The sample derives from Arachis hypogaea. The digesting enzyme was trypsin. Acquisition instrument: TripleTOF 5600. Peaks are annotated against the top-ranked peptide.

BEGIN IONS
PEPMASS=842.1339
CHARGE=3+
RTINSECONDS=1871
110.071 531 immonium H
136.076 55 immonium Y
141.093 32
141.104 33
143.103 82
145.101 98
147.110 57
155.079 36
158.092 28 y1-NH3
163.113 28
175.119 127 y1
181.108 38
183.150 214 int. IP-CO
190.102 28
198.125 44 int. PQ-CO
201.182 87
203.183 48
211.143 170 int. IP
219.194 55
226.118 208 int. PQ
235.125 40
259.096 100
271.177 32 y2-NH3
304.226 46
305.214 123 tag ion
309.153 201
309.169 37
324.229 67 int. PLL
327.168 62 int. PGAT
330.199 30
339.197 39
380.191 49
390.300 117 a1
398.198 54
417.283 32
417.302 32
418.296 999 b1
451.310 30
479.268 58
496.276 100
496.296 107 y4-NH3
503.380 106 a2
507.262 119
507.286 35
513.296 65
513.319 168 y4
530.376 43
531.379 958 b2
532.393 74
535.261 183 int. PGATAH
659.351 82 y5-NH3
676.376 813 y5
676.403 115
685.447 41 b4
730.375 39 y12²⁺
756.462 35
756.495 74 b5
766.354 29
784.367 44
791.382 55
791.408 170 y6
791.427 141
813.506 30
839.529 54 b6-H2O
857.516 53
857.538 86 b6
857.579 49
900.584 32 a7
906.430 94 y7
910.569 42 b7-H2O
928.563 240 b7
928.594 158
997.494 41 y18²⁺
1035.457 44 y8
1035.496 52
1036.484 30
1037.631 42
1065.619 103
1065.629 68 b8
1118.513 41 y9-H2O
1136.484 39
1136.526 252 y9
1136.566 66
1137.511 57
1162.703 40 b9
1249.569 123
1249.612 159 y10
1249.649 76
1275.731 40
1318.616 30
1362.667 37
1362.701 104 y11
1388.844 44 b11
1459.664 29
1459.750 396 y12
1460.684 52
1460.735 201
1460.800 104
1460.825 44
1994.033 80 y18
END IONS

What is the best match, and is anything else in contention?
[iTRAQ8plex]-LIPGATAHPLLTEDDYPQIR
Estimated confidence: 99%
Runners-up: none found

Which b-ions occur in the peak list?
b1, b2, b4, b5, b6, b7, b8, b9 and b11.

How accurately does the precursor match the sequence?
m/z calculated: 842.1286. Resulting error: +6.3 ppm.

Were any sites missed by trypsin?
Missed cleavages: none.

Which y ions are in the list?
y1, y4, y5, y6, y7, y8, y9, y10, y11, y12 and y18.